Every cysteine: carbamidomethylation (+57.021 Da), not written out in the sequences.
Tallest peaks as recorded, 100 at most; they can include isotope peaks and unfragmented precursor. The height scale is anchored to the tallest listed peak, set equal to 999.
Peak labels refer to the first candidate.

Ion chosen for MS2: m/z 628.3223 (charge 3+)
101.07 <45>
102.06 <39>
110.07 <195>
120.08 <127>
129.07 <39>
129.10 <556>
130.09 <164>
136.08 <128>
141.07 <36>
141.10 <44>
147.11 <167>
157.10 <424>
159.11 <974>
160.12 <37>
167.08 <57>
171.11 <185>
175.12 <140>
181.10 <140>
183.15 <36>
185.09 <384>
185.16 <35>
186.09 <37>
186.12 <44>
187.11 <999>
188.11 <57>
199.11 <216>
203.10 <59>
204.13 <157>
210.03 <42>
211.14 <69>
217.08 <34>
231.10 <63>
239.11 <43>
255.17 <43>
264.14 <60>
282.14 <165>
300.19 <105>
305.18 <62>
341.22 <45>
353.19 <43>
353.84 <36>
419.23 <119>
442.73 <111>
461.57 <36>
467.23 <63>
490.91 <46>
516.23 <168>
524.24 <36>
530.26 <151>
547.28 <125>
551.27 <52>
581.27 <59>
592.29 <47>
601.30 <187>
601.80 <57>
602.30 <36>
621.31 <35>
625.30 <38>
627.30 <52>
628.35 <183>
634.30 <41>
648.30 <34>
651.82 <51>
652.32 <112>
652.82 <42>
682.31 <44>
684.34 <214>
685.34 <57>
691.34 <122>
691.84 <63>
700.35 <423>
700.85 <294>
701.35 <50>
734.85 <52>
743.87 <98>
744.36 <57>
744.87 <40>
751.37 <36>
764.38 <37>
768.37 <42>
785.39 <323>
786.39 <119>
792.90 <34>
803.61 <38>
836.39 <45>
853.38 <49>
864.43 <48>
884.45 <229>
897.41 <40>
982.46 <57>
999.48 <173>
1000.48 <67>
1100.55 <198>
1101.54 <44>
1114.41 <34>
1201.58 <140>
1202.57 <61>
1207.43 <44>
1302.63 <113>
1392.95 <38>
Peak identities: y1 (147.11); y2 (204.13); y3 (305.18); y4 (419.23); y5 (547.28); y6 (684.34); y7 (785.39); y8 (884.45); y8^2 (442.73); y9 (999.48); y10 (1100.55); y11 (1201.58); y11^2 (601.30); y12 (1302.63); y12^2 (651.82); y13^2 (700.35); y14^2 (743.87); b2 (187.11); b3 (300.19); y1-H2O (129.10); y1-NH3 (130.09); y2-H2O (186.12); y5-NH3 (530.26); y7-NH3 (768.37); y9-NH3 (982.46); y11-H2O^2 (592.29); y13-H2O^2 (691.34); y14-H2O^2 (734.85); a2 (159.11); internal PS-CO (157.10); internal PS-H2O (167.08); internal PT-CO (171.11); internal PT-H2O (181.10); internal IP-CO (183.15); internal PS (185.09); internal PT (199.11); internal TT (203.10); internal IP (211.14); internal TD (217.08); internal TH (239.11); internal PSP-H2O (264.14); internal PSP (282.14); internal PTTTD (516.23); immonium Q (101.07); immonium H (110.07); a2 isotope (160.12); b2 isotope (188.11); y11^2 isotope (601.80); y11^2 2nd isotope (602.30); y6 isotope (685.34); y13-H2O^2 isotope (691.84); y13^2 isotope (700.85); y13^2 2nd isotope (701.35); y7 isotope (786.39); y9 isotope (1000.48); y11 isotope (1202.57)
Shortlist:
  SVIPSPTTTDVTHQNTGK	very high, 99%
Modified residues: none | Molecular formula: C79H131N23O30 | Calculated monoisotopic mass: 1881.9432 Da | Mass error: +1.0 ppm | From protein: Dynein axonemal heavy chain 8 (DNAH8, Q96JB1) | Location: 934-951 | Order not shown by the fragments: S1-V2

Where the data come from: Source species: Homo sapiens. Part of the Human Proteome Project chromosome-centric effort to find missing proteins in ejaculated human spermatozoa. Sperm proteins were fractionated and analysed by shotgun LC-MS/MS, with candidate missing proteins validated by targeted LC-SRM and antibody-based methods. The sample: material: ejaculated spermatozoa. Proteins were digested with trypsin. Fragmented using HCD.